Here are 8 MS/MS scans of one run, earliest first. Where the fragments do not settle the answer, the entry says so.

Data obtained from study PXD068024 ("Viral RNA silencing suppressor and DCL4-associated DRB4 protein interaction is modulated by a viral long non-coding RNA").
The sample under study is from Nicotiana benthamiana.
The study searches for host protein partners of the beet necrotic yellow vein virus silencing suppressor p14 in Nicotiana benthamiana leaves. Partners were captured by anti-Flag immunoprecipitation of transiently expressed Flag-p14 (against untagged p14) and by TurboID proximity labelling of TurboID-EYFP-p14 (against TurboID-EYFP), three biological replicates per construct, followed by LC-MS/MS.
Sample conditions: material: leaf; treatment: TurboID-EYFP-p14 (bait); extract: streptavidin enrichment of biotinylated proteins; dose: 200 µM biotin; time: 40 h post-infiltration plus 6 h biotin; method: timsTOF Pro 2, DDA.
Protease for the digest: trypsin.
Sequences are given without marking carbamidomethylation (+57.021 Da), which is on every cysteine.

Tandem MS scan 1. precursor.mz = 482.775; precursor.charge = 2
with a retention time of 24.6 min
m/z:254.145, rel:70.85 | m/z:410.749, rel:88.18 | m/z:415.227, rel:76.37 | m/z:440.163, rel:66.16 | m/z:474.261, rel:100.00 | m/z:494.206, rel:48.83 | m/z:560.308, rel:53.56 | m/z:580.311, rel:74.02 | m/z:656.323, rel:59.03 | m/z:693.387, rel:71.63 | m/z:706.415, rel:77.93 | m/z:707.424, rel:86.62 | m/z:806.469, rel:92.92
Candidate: GTIIEIYR
Confidence: strong
Other contenders: none
Share of listed intensity explained: 42% | Bond coverage: 3 of 7 | Order taken from the database: G1-T2, E5-R8
Peaks accounted for:
m/z:254.145, rel:70.85, ion:b3-H2O | m/z:410.749, rel:88.18, ion:? | m/z:415.227, rel:76.37, ion:? | m/z:440.163, rel:66.16, ion:? | m/z:474.261, rel:100.00, ion:precursor-NH3 2+ | m/z:494.206, rel:48.83, ion:? | m/z:560.308, rel:53.56, ion:? | m/z:580.311, rel:74.02, ion:y4 | m/z:656.323, rel:59.03, ion:? | m/z:693.387, rel:71.63, ion:y5 | m/z:706.415, rel:77.93, ion:? | m/z:707.424, rel:86.62, ion:? | m/z:806.469, rel:92.92, ion:y6

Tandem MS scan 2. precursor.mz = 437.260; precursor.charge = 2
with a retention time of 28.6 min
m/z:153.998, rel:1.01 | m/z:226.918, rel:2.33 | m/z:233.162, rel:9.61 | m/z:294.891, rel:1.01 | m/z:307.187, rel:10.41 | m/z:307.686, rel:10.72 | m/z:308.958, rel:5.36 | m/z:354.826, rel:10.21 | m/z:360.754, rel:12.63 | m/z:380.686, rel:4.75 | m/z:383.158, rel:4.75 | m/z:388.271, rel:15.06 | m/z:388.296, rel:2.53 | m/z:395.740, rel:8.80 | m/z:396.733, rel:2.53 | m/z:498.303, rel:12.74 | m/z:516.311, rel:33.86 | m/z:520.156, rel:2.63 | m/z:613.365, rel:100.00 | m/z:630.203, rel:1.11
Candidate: unidentified

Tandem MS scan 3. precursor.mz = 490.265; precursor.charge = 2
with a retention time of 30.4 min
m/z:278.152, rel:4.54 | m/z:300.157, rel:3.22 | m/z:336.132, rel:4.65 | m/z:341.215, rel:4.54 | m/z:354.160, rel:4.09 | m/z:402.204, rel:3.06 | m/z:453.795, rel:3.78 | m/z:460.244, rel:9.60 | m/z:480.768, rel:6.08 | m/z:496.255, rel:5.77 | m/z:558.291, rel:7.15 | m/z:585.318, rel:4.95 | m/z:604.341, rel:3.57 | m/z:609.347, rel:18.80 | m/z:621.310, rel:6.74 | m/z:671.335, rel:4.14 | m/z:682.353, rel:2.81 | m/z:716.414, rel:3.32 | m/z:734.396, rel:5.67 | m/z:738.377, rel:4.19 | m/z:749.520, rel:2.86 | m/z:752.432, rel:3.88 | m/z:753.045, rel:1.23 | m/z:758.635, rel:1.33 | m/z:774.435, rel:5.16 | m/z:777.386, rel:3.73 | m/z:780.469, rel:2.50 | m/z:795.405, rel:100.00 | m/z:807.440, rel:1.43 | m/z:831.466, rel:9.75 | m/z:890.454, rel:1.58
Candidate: ALGEIAFMK
Confidence: strong
Other contenders: none
Share of listed intensity explained: 56% | Bond coverage: 5 of 8 | Order taken from the database: A1-L2, A6-F7, M8-K9
Peaks accounted for:
m/z:278.152, rel:4.54, ion:y2 | m/z:300.157, rel:3.22, ion:? | m/z:336.132, rel:4.65, ion:? | m/z:341.215, rel:4.54, ion:? | m/z:354.160, rel:4.09, ion:? | m/z:402.204, rel:3.06, ion:? | m/z:453.795, rel:3.78, ion:? | m/z:460.244, rel:9.60, ion:? | m/z:480.768, rel:6.08, ion:? | m/z:496.255, rel:5.77, ion:y4 | m/z:558.291, rel:7.15, ion:? | m/z:585.318, rel:4.95, ion:? | m/z:604.341, rel:3.57, ion:? | m/z:609.347, rel:18.80, ion:y5 | m/z:621.310, rel:6.74, ion:? | m/z:671.335, rel:4.14, ion:? | m/z:682.353, rel:2.81, ion:? | m/z:716.414, rel:3.32, ion:? | m/z:734.396, rel:5.67, ion:? | m/z:738.377, rel:4.19, ion:y6 | m/z:749.520, rel:2.86, ion:? | m/z:752.432, rel:3.88, ion:? | m/z:753.045, rel:1.23, ion:? | m/z:758.635, rel:1.33, ion:? | m/z:774.435, rel:5.16, ion:? | m/z:777.386, rel:3.73, ion:y7-H2O | m/z:780.469, rel:2.50, ion:? | m/z:795.405, rel:100.00, ion:y7 | m/z:807.440, rel:1.43, ion:? | m/z:831.466, rel:9.75, ion:? | m/z:890.454, rel:1.58, ion:?

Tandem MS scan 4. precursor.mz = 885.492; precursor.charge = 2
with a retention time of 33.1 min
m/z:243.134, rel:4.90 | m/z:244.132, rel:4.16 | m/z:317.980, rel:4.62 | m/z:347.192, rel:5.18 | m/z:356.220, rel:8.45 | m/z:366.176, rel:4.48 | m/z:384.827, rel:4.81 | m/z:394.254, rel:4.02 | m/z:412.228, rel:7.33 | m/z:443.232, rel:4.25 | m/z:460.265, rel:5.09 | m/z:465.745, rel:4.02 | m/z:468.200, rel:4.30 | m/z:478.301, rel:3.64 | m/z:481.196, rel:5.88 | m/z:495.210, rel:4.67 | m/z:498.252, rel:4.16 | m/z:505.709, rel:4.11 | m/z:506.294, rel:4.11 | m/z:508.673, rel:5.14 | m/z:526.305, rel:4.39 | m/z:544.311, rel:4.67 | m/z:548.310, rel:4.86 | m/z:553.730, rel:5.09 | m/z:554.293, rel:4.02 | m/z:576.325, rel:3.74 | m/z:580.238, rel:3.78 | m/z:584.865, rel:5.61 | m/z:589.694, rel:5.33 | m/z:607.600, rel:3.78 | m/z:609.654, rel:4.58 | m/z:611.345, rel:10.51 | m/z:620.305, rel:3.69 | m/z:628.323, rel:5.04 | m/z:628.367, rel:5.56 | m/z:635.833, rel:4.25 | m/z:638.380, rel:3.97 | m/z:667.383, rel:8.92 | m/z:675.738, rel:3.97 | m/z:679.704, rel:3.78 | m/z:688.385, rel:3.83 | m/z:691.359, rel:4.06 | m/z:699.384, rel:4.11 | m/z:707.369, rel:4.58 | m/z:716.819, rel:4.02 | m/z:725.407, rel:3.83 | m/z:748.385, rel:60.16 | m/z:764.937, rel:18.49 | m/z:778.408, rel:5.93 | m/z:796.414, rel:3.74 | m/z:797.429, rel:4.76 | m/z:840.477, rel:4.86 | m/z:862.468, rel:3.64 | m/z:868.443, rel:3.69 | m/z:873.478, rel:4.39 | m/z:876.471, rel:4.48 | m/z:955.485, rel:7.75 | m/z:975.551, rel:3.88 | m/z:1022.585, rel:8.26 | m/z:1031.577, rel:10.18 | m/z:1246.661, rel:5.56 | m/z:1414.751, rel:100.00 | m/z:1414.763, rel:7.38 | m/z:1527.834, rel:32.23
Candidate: unidentified

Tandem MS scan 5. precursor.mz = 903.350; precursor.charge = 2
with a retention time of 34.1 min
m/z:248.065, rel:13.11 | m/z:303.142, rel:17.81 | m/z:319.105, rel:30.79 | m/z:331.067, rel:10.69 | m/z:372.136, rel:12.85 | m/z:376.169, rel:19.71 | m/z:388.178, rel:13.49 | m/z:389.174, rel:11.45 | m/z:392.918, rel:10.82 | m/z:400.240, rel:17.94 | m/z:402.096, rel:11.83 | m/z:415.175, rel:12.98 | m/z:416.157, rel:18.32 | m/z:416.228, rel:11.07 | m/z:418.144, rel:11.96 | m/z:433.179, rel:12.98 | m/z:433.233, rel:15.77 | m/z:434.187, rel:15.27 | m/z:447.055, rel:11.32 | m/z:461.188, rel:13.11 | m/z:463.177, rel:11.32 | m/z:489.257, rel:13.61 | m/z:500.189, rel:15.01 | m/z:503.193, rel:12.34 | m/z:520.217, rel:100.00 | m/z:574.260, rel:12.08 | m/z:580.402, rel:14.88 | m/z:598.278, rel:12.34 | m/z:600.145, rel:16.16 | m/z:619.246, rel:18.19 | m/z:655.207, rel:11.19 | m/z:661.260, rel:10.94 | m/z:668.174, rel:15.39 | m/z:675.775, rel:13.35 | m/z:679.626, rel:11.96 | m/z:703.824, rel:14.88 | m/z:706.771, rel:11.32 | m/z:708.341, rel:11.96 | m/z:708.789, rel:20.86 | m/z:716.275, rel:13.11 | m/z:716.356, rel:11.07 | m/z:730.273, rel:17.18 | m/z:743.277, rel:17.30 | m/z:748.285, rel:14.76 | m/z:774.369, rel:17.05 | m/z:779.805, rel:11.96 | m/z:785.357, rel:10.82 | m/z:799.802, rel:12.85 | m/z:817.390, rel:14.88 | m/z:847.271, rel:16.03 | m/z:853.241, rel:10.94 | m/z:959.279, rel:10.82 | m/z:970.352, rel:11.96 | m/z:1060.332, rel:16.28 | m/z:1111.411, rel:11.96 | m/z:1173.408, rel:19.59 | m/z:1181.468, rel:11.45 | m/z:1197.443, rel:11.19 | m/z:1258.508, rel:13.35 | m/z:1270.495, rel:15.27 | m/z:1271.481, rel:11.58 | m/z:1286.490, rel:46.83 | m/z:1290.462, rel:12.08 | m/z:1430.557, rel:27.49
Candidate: unknown

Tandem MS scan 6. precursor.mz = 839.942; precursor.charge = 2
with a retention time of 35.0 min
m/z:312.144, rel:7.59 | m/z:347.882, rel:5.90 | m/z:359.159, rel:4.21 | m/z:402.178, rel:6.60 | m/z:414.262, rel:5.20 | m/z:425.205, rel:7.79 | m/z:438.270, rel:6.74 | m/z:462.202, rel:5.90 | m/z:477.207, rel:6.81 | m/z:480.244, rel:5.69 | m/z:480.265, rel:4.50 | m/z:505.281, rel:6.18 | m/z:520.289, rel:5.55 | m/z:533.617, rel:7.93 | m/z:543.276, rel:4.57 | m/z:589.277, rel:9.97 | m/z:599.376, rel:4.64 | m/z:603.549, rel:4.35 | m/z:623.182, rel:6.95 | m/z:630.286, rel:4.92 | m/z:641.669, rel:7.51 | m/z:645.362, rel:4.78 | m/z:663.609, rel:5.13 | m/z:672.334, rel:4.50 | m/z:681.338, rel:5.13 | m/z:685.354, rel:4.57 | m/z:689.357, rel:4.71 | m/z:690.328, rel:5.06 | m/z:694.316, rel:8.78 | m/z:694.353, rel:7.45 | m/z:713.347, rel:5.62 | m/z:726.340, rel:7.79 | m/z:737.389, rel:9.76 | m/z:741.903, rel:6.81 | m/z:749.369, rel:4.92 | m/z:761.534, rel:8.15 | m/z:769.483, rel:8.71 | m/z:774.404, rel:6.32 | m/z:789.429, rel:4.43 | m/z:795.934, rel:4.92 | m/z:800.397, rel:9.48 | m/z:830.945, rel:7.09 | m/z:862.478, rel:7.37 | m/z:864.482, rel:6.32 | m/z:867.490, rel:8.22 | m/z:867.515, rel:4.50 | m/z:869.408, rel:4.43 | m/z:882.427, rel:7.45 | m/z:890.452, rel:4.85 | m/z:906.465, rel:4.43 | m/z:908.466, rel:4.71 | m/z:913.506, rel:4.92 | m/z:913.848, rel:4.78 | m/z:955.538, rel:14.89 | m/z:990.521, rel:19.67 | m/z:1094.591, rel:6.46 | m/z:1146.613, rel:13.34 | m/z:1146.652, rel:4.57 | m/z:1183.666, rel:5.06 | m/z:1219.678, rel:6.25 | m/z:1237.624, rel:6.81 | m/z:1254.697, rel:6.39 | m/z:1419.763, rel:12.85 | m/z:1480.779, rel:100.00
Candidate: IFNSAGVQISETVWK
Confidence: strong
Other contenders: none
Share of listed intensity explained: 13% | Bond coverage: 3 of 14 | Order taken from the database: I1-A5, G6-V7, Q8-I9, S10-K15
Peaks accounted for:
m/z:312.144, rel:7.59, ion:? | m/z:347.882, rel:5.90, ion:? | m/z:359.159, rel:4.21, ion:? | m/z:402.178, rel:6.60, ion:? | m/z:414.262, rel:5.20, ion:? | m/z:425.205, rel:7.79, ion:? | m/z:438.270, rel:6.74, ion:? | m/z:462.202, rel:5.90, ion:? | m/z:477.207, rel:6.81, ion:? | m/z:480.244, rel:5.69, ion:? | m/z:480.265, rel:4.50, ion:? | m/z:505.281, rel:6.18, ion:? | m/z:520.289, rel:5.55, ion:? | m/z:533.617, rel:7.93, ion:? | m/z:543.276, rel:4.57, ion:? | m/z:589.277, rel:9.97, ion:? | m/z:599.376, rel:4.64, ion:? | m/z:603.549, rel:4.35, ion:? | m/z:623.182, rel:6.95, ion:? | m/z:630.286, rel:4.92, ion:? | m/z:641.669, rel:7.51, ion:? | m/z:645.362, rel:4.78, ion:? | m/z:663.609, rel:5.13, ion:? | m/z:672.334, rel:4.50, ion:b7-NH3 | m/z:681.338, rel:5.13, ion:? | m/z:685.354, rel:4.57, ion:? | m/z:689.357, rel:4.71, ion:b7 | m/z:690.328, rel:5.06, ion:? | m/z:694.316, rel:8.78, ion:? | m/z:694.353, rel:7.45, ion:? | m/z:713.347, rel:5.62, ion:? | m/z:726.340, rel:7.79, ion:? | m/z:737.389, rel:9.76, ion:? | m/z:741.903, rel:6.81, ion:? | m/z:749.369, rel:4.92, ion:y6 | m/z:761.534, rel:8.15, ion:? | m/z:769.483, rel:8.71, ion:? | m/z:774.404, rel:6.32, ion:y14-H2O 2+ | m/z:789.429, rel:4.43, ion:? | m/z:795.934, rel:4.92, ion:? | m/z:800.397, rel:9.48, ion:b8-NH3 | m/z:830.945, rel:7.09, ion:precursor-H2O 2+ | m/z:862.478, rel:7.37, ion:? | m/z:864.482, rel:6.32, ion:? | m/z:867.490, rel:8.22, ion:? | m/z:867.515, rel:4.50, ion:? | m/z:869.408, rel:4.43, ion:? | m/z:882.427, rel:7.45, ion:? | m/z:890.452, rel:4.85, ion:? | m/z:906.465, rel:4.43, ion:? | m/z:908.466, rel:4.71, ion:? | m/z:913.506, rel:4.92, ion:? | m/z:913.848, rel:4.78, ion:? | m/z:955.538, rel:14.89, ion:? | m/z:990.521, rel:19.67, ion:y8 | m/z:1094.591, rel:6.46, ion:? | m/z:1146.613, rel:13.34, ion:y10 | m/z:1146.652, rel:4.57, ion:? | m/z:1183.666, rel:5.06, ion:? | m/z:1219.678, rel:6.25, ion:? | m/z:1237.624, rel:6.81, ion:? | m/z:1254.697, rel:6.39, ion:? | m/z:1419.763, rel:12.85, ion:? | m/z:1480.779, rel:100.00, ion:?

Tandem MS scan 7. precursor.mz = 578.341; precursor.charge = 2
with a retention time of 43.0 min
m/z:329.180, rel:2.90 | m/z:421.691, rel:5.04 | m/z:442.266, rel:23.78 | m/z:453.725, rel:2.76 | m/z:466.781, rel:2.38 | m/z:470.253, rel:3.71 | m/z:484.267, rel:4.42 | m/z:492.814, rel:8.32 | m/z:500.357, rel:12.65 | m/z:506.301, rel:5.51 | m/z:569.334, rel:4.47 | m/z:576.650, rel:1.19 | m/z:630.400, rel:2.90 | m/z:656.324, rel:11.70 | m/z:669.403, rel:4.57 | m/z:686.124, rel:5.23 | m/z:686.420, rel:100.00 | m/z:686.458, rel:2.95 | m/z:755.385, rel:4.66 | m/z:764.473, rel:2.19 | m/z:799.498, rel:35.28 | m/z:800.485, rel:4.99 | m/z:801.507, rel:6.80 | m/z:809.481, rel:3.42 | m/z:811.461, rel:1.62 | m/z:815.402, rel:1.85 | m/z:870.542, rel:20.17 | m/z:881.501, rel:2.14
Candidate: unassigned

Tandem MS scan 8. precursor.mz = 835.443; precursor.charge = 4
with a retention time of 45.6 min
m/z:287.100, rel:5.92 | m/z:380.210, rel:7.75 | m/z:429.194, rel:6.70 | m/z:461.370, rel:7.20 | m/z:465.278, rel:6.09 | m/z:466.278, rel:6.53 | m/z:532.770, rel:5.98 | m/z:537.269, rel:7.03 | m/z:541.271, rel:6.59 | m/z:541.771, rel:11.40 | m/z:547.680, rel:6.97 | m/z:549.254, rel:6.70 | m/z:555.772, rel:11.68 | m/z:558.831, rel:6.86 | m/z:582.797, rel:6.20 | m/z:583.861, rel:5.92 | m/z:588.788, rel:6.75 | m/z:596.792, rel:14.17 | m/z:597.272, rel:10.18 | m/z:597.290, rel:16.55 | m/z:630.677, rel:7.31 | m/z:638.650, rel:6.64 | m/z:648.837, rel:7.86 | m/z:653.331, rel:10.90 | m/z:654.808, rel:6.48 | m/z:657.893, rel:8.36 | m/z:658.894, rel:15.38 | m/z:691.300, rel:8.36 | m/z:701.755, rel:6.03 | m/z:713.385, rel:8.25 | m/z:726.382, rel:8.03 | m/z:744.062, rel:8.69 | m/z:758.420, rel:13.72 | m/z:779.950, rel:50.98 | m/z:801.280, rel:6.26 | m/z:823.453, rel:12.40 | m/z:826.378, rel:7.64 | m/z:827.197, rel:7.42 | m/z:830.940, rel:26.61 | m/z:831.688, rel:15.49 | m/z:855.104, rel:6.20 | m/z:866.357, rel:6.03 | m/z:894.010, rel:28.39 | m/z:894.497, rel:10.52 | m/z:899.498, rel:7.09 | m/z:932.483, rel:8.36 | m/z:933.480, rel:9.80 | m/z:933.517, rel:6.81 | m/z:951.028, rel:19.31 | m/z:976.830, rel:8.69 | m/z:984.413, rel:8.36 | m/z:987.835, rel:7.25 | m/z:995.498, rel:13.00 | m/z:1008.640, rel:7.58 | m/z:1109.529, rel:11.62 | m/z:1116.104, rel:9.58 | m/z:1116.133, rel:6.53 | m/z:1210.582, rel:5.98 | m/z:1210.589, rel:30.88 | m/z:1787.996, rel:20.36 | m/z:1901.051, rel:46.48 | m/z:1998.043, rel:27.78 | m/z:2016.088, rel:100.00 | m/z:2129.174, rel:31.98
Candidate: none found